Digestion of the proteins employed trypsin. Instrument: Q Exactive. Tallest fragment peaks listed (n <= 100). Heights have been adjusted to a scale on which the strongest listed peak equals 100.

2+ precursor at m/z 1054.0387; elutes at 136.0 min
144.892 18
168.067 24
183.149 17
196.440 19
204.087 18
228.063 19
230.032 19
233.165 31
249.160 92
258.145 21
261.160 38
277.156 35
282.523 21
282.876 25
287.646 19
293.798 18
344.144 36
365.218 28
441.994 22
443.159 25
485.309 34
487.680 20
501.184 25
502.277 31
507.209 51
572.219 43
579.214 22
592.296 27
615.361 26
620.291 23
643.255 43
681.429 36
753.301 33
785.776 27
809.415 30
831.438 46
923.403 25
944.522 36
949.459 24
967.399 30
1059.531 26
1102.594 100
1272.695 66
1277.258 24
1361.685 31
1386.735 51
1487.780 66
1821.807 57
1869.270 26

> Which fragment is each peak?
a2 249.160
internal GLS 258.145
b2 277.156
internal IDD 344.144
y3 365.218
y4 502.277
b4 507.209
a5 592.296
y5 615.361
b5 620.291
y7 831.438
y8 944.522
y10 1102.594
y12 1272.695
y13 1386.735
y14 1487.780

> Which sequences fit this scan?
YIDDLTNGLSALSELHAFK (very strong, 99%)

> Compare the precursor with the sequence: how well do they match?
The theoretical m/z is 1054.0389, which gives an error of -0.2 ppm.

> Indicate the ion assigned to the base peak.
m/z 1102.594 is due to y10, that is, the last 10 residues (SALSELHAFK), charge 1+.